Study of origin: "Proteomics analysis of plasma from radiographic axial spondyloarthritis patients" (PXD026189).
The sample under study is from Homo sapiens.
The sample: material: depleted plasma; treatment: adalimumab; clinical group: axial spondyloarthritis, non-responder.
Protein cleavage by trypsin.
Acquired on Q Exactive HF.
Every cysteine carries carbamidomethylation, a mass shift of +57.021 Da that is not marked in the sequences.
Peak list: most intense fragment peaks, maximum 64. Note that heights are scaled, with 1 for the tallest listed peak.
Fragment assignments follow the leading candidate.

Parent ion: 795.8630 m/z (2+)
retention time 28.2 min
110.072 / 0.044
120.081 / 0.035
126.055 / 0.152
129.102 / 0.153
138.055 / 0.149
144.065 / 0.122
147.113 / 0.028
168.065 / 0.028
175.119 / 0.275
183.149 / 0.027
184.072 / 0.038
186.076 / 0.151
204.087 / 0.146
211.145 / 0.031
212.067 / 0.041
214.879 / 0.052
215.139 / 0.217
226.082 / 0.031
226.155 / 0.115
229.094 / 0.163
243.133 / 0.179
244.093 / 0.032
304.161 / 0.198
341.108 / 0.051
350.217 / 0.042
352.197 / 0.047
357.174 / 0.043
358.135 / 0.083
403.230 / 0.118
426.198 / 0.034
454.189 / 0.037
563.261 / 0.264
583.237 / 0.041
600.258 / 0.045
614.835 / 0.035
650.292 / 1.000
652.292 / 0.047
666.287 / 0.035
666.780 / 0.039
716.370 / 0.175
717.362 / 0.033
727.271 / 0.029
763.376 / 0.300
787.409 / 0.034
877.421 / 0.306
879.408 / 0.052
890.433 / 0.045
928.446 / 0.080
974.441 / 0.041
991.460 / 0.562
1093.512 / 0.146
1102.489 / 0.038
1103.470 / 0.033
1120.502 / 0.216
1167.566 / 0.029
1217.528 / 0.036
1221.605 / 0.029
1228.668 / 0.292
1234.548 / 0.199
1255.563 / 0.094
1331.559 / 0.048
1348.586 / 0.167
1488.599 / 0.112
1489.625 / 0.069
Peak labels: 175.119 = y1 +R; 304.161 = y2 +E; 403.230 = y3 +V; 563.261 = y4 +C; 650.292 = y5 +S; 763.376 = y6 +I; 877.421 = y7 +N; 991.460 = y8 +N; 1120.502 = y9 +E; 1234.548 = y10 +N; 1348.586 = y11 +N; 243.133 = b2 +LQ(+0.98); 357.174 = b3 +N; 600.258 = b5 +NE; 974.441 = y8-NH3; 1102.489 = y9-H2O; 1103.470 = y9-NH3; 1217.528 = y10-NH3; 1331.559 = y11-NH3; 666.287 = y11-NH3 2+; 454.189 = b4-NH3; 583.237 = b5-NH3; 215.139 = a2; 229.094 = internal-NN; 244.093 = internal-Q(+0.98)N; 358.135 = internal-Q(+0.98)NN
Proposed peptide: LQ(+0.98)NNENNISCVER - 0.98
Mods: deamidation on Q2; Formula: C62H103N21O26S; Calculated mass: 1589.7104 Da; Mass error: +0.7 ppm; Backbone bonds with an ion: 11 of 12; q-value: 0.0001; Order taken from the database: L1-Q2